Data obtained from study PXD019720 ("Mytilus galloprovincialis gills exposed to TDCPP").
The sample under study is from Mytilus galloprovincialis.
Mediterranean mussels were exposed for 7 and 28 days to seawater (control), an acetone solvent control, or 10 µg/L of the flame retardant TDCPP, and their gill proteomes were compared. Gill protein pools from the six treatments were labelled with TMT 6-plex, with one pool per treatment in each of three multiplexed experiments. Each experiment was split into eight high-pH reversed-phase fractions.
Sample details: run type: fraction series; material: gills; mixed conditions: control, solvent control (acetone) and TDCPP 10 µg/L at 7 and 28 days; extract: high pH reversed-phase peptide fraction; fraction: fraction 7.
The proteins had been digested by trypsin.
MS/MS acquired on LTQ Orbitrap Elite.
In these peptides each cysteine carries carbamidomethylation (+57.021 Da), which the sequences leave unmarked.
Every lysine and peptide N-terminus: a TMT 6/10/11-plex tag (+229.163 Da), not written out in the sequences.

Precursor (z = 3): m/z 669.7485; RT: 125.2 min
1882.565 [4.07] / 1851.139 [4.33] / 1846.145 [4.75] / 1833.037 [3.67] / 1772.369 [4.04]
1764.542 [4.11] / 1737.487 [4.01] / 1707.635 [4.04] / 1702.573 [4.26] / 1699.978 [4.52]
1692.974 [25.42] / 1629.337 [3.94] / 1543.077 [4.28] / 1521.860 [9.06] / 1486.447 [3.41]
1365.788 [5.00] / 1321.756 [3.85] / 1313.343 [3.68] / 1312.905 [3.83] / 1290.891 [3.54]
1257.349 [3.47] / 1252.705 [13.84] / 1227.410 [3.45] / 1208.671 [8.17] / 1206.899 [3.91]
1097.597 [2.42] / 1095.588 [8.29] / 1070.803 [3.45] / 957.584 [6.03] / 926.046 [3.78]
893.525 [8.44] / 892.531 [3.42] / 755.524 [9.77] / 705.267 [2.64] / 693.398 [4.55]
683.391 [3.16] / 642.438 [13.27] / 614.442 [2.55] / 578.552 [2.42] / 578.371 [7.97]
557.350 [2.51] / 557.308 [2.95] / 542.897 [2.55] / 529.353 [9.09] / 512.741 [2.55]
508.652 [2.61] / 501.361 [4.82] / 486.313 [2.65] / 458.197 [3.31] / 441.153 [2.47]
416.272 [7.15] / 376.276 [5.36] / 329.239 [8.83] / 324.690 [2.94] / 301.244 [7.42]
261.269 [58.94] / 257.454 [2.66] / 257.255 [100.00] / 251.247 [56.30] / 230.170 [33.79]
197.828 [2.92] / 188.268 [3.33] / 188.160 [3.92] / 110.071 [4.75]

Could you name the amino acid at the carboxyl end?
Lysine, written K.

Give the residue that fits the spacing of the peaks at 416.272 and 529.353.
The difference is 113.081, which corresponds to leucine or isoleucine (L/I), residue mass 113.084.

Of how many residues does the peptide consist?
Length: 12 residues.

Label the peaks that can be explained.
376.28 y1 +K | 578.37 y3 +TT | 693.40 y4 +D | 1252.71 y7 +SDK | 1365.79 y8 +L | 329.24 b1 +V | 416.27 b2 +S | 529.35 b3 +L | 642.44 b4 +I | 755.52 b5 +L | 957.58 b7 +SD | 301.24 a1 | 501.36 a3 | 614.44 a4 | 230.17 intact tag

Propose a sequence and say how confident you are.
VSLILSDKDTTK (confident, 99%)

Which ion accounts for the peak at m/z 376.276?
m/z 376.276, ion y1, the last residue (K), charge 1+.

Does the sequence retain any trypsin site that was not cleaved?
The missed-cleavage count is 1, with no cut after K8.